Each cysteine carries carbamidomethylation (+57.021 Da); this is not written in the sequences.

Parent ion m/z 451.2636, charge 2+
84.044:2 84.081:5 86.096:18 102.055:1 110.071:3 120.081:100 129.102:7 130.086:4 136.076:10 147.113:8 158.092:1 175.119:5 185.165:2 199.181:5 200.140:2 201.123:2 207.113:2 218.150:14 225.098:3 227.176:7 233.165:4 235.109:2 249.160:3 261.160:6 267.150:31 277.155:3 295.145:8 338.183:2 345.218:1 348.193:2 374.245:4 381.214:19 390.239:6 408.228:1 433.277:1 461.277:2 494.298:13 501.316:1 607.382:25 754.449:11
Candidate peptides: {"FFLLYAK": 0.99}
Molecular formula: C48H68N8O9 | Calculated mass: 900.5109 Da | Error: +1.9 ppm | Bonds covered: 6 of 6 | Organism: Toxoplasma gondii
Peak assignments: 147.113 y1 | 218.150 y2 | 381.214 y3 | 494.298 y4 | 607.382 y5 | 754.449 y6 | 295.145 b2 | 408.228 b3 | 129.102 y1-H2O | 130.086 y1-NH3 | 200.140 y2-H2O | 201.123 y2-NH3 | 267.150 a2 | 199.181 int LL-CO | 207.113 int YA-CO | 227.176 int LL | 233.165 int FL-CO | 235.109 int YA | 249.160 int LY-CO | 261.160 int FL | 277.155 int LY | 348.193 int LYA | 374.245 int FLL | 390.239 int LLY | 461.277 int LLYA | 84.081 imm. K-NH3 | 86.096 imm. L/I | 120.081 imm. F | 136.076 imm. Y

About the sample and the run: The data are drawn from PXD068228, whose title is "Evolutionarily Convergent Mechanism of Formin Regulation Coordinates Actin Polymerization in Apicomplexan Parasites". Sample from Toxoplasma gondii ME49. The sample: strain: ME49; extract: in-gel tryptic digest. The enzyme used for digestion was trypsin. MS/MS acquired on Orbitrap Eclipse.